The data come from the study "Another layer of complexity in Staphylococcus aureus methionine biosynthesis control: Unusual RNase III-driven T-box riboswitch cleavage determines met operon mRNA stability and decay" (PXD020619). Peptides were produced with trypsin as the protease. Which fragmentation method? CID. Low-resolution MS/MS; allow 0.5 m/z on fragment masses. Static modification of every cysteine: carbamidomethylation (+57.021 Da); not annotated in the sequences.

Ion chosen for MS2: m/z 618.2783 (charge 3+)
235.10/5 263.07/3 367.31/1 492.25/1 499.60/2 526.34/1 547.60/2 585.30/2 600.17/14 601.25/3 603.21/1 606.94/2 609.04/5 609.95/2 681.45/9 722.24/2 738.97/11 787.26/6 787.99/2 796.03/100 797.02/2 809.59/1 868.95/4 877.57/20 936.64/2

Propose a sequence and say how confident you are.
VYNDYSIEEHNGNYK(+8.01), near certain

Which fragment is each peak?
  600.17 y10^2
  681.45 y11^2
  738.97 y12^2
  796.03 y13^2
  877.57 y14^2
  263.07 b2
  235.10 a2

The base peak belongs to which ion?
m/z 796.03 is due to y13^2, that is, the last 13 residues (NDYSIEEHNGNYK), charge 2+.

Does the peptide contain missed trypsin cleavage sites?
The peptide contains none.

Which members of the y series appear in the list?
y10, y11, y12, y13 and y14.